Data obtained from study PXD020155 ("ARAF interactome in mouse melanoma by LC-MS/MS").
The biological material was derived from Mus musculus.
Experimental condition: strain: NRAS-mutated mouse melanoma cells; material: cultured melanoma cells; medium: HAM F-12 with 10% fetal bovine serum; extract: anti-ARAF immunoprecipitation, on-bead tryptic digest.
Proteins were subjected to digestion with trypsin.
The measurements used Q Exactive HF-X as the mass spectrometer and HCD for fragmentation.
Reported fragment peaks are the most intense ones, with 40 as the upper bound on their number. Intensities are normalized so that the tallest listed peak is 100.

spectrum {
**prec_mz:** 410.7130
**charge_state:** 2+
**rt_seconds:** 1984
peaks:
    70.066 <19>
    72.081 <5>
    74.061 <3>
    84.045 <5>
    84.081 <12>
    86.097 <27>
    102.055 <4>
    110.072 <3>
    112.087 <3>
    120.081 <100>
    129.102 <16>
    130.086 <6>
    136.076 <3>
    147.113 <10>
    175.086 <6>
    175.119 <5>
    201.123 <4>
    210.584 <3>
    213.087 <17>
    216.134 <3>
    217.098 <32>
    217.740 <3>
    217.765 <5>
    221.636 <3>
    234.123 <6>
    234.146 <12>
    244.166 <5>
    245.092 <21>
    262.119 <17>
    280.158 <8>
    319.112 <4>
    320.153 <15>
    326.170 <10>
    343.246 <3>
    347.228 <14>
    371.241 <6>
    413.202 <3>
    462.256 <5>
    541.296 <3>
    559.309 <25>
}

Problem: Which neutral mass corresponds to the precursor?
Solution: By the relation M = (m/z − 1.00728) × 2, M is 819.411 Da.

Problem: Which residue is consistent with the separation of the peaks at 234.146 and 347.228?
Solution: Between the peaks lies a gap of 113.082, matching leucine or isoleucine (L/I), for which the residue mass is 113.084.

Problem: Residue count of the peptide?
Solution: Number of residues: 7.

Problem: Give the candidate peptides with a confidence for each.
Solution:
#1 FNPDLSK | secure

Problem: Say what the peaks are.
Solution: y1 = 147.113, y2 = 234.146, y3 = 347.228, y4 = 462.256, y5 = 559.309, y5^2 = 280.158, b2 = 262.119, y1-18 = 129.102, y1-17 = 130.086, y2-18 = 216.134, y5-18 = 541.296, b2-17 = 245.092, a2 = 234.123, int(LS) = 201.123, int(PD) = 213.087, int(PDL) = 326.170, int(PDLS) = 413.202, imm. P = 70.066, imm. K-17 = 84.081, imm. L/I = 86.097, imm. F = 120.081